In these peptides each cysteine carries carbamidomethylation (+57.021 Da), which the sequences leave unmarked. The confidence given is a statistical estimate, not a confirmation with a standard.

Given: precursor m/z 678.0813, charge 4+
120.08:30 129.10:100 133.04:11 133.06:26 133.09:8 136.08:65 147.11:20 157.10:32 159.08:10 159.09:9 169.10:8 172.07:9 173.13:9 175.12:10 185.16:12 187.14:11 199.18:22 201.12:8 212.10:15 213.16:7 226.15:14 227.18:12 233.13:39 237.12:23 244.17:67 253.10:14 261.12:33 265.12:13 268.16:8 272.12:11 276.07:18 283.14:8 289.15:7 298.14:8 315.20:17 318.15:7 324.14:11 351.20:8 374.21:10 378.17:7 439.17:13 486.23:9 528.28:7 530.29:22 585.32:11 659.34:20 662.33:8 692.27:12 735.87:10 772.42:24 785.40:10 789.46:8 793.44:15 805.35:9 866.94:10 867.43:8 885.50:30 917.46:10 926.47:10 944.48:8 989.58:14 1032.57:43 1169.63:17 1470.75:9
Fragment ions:
- y1, 147.11
- y2, 244.17
- y3, 315.20
- y5, 530.29
- y6, 659.34
- y7, 772.42
- y8, 885.50
- y9, 1032.57
- y10, 1169.63
- y10(2+), 585.32
- y12, 1470.75
- y12(2+), 735.87
- y13(2+), 785.40
- y14(2+), 866.94
- y15(2+), 917.46
- b2, 157.10
- b3, 272.12
- b6, 692.27
- b7, 805.35
- y2-H2O, 226.15
- y16-NH3(2+), 944.48
- a2, 129.10
- AP internal, 169.10
- LL-CO internal, 199.18
- LL internal, 227.18
- PY-CO internal, 233.13
- TY-CO internal, 237.12
- PY internal, 261.12
- TY internal, 265.12
- DC internal, 276.07
- WH internal, 324.14
- PYL internal, 374.21
- YVD internal, 378.17
- DWH internal, 439.17
- imm. F, 120.08
- imm. C(cam), 133.04
- imm. Y, 136.08
- imm. W, 159.09
Candidate sequences:
* GVDCPYLATYVDWHFLLESQAPK, 99%
Theoretical neutral mass: 2708.2945 Da
Precursor mass error: +0.6 ppm
Explained intensity: 76%
From protein: Amine oxidase [copper-containing] 3 (AOC3, Q16853)
Protein's organism: Homo sapiens
Precursor neutral mass: 2708.296 Da

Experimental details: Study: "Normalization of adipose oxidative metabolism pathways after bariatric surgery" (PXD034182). Sample species: Homo sapiens. Recorded for this sample: material: subcutaneous abdominal adipose tissue; clinical group: morbid obesity; time: baseline (at surgery). Digestion: trypsin. Measured on Q Exactive HF (HCD).